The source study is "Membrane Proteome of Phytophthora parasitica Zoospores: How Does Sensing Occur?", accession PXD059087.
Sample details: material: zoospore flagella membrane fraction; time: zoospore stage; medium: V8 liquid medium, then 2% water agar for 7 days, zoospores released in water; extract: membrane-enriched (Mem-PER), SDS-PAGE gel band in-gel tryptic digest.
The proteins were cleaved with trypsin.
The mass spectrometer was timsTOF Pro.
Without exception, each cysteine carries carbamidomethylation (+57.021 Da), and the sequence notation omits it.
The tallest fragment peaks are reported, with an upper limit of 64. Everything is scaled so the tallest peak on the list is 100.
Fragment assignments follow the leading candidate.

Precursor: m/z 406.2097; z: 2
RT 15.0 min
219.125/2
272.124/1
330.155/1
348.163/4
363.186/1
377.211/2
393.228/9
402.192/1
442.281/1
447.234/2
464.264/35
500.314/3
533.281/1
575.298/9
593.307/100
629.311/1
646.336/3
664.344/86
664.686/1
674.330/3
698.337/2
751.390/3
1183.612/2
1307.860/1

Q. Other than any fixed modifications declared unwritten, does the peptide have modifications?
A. No reportable modification.

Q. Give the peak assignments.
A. {"393.228": "y3", "464.264": "y4", "593.307": "y5", "664.344": "y6", "447.234": "y4-NH3", "575.298": "y5-H2O", "646.336": "y6-H2O", "272.124": "internal AEA"}

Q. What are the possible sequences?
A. FAEAFAR 0.98